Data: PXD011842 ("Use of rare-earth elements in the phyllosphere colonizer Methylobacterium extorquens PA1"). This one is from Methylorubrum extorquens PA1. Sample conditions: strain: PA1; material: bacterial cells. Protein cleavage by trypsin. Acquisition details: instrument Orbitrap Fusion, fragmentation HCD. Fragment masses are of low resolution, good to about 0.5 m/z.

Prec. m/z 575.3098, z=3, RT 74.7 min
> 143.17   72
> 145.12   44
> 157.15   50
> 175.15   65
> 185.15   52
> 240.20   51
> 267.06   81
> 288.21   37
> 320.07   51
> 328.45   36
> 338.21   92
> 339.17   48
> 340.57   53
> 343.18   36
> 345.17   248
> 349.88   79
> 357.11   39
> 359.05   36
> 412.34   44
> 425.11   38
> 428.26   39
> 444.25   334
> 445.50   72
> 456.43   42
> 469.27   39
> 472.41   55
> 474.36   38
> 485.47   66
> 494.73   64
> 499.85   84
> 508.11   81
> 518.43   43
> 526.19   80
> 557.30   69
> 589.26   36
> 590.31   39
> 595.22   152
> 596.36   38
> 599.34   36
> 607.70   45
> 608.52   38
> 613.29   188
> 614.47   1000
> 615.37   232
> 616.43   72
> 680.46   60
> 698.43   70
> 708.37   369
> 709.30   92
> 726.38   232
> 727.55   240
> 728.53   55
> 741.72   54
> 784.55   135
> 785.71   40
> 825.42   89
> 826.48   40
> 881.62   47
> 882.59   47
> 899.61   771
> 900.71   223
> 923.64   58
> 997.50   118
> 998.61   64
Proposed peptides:
- EHAMGSIVN[Deamidated]GLGLVGLR, 98%
Molecular formula: C74H126N22O23S
Theoretical neutral mass: 1722.9087 Da
Backbone bonds with an ion: 14 of 16
From protein: Transketolase (tkt, A0AAX3WE77)
Residues: 434-450
Order taken from the database: E1-H2, G12-L13
Fragment matches: 614.47 (y6); 899.61 (y9); 708.37 (b7-18); 444.25 (y4); 345.17 (y3); 727.55 (y7); 615.37 (y6 iso1); 726.38 (b7); 900.71 (y9 iso1); 613.29 (b6); 595.22 (b6-18); 784.55 (y8); 997.50 (b10); 709.30 (b7-18 iso1); 338.21 (b3); 825.42 (b8); 267.06 (b2); 526.19 (b5); 698.43 (a7); 175.15 (y1); 728.53 (y7 iso1); 157.15 (y1-18); 882.59 (y9-17); 785.71 (y8 iso1); 826.48 (b8 iso1); 469.27 (b4); 596.36 (b6-18 iso1); 288.21 (y2)